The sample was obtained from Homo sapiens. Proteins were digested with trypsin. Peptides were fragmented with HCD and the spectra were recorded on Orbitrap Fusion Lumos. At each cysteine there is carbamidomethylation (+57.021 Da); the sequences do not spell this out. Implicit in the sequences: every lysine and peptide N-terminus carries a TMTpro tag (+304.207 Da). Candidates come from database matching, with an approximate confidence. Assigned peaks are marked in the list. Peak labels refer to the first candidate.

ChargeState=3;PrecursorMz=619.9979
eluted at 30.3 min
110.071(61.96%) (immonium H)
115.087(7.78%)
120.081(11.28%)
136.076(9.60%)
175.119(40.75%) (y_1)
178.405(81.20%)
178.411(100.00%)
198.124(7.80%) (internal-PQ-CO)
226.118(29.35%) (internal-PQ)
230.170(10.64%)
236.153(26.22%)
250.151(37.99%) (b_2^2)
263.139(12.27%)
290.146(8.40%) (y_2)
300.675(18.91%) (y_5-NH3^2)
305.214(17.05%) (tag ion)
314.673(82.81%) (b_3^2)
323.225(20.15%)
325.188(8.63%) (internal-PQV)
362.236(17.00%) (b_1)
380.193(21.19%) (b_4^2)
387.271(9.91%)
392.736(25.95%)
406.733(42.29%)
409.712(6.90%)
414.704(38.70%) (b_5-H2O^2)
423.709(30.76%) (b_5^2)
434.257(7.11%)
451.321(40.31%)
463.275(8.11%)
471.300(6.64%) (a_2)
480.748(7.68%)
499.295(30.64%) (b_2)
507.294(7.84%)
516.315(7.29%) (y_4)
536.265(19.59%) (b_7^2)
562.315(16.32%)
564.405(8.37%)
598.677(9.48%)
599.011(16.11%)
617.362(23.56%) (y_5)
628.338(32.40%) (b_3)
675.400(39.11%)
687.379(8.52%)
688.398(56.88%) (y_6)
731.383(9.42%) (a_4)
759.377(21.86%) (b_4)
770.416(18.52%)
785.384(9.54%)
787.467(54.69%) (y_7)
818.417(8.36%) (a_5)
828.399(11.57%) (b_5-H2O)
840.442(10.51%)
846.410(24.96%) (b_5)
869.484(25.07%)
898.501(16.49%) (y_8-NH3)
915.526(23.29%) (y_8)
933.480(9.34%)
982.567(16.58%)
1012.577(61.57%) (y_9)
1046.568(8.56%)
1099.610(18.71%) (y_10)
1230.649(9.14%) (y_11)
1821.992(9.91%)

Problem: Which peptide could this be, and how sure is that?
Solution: GHEMSPQVATLIDR - 99%

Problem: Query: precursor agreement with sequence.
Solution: The error is -1.1 ppm relative to the theoretical m/z of 619.9986.